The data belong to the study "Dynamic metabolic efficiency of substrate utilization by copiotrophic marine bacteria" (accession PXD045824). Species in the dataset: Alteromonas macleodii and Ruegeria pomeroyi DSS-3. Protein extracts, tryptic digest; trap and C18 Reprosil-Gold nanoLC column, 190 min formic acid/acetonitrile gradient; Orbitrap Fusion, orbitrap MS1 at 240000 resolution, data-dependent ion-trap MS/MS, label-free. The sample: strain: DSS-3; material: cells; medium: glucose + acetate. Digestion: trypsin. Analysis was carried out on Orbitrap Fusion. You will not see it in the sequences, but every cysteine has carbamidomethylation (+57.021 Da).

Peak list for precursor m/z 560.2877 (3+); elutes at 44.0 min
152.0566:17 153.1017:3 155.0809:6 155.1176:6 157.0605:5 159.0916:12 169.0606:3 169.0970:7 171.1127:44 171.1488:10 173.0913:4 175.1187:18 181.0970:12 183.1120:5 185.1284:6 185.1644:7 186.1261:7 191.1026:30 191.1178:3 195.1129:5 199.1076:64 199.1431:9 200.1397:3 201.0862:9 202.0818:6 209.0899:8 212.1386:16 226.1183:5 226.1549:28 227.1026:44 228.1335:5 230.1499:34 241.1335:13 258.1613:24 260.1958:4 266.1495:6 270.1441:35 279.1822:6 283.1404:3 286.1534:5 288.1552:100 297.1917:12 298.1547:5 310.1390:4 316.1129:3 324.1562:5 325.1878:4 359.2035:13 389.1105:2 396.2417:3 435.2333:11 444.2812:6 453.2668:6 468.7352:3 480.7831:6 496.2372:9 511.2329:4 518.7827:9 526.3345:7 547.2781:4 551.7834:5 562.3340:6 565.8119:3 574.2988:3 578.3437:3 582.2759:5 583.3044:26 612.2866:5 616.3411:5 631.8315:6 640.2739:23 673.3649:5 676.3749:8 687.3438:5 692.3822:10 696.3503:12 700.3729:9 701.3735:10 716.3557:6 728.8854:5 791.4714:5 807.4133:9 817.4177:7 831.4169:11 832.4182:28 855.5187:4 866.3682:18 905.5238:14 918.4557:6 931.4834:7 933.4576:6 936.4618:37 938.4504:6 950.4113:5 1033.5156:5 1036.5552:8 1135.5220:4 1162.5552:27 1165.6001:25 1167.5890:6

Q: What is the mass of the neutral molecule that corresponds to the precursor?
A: A neutral mass of 1677.841 Da follows from (m/z − 1.00728) × 3.

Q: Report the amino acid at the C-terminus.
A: A = alanine.

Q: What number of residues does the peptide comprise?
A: Peptide length = 17 residues.

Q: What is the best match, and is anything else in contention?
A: TKPKAPPAGGMEPEPTA
Posterior probability: 99%
Other candidates: none in contention

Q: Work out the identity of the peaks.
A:
288.1552 y3
270.1441 y3-H2O
230.1499 b2
191.1026 y2
583.3044 b12 2+
1165.6001 b12
212.1386 b2-H2O
905.5238 b10
696.3503 b14 2+
297.1917 internal PKA
496.2372 y5-H2O
518.7827 b11 2+
1036.5552 b11
526.3345 b5
453.2668 b10 2+
562.3340 internal PKAPPA
266.1495 internal APP
631.8315 b13 2+
716.3557 y15-H2O 2+
324.1562 internal PEP
687.3438 b14-H2O 2+
791.4714 b8
226.1183 internal PAG
511.2329 internal PPAGGM
173.0913 y2-H2O
396.2417 b8 2+
283.1404 internal PAGG
574.2988 b12-H2O 2+

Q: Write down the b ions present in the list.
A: b2, b5, b8, b10, b11, b12, b13 and b14.